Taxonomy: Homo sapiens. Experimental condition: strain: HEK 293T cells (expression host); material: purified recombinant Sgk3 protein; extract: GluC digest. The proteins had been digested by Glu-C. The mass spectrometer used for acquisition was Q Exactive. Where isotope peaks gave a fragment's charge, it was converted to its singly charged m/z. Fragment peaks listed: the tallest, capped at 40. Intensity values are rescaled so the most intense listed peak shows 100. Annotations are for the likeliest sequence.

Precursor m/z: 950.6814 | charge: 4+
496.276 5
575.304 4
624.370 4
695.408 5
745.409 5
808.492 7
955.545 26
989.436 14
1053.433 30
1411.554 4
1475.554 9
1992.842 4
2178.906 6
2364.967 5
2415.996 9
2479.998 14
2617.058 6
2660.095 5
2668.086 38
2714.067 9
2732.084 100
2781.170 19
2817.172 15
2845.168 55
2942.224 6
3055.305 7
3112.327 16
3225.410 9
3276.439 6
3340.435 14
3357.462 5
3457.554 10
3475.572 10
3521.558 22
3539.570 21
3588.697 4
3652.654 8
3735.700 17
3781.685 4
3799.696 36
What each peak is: int(PIGID) = 496.276; y5 = 575.304; int(PIGIDK) = 624.370; y7 = 745.409; y9 = 955.545; b9-CH4SO = 989.436; b9 = 1053.433; b12-CH4SO = 1411.554; b12 = 1475.554; b17 = 1992.842; b19 = 2178.906; b21 = 2364.967; b22-CH4SO = 2415.996; b22 = 2479.998; b23 = 2617.058; b24-CH4SO = 2668.086; b24-H2O = 2714.067; b24 = 2732.084; b25-CH4SO = 2781.170; a25 = 2817.172; b25 = 2845.168; b26 = 2942.224; b27 = 3055.305; b28 = 3112.327; b29 = 3225.410; b30-CH4SO = 3276.439; b30 = 3340.435; b32-CH4SO = 3475.572; b32-H2O = 3521.558; b32 = 3539.570; b33 = 3652.654; precursor = 3799.696
Shortlist:
#1 GRC[Carbamidomethyl]GGRM[Oxidation]FDC[Trioxidation]RDVAFTVGEGEDHDIPIGIDKALE | unlikely, 35%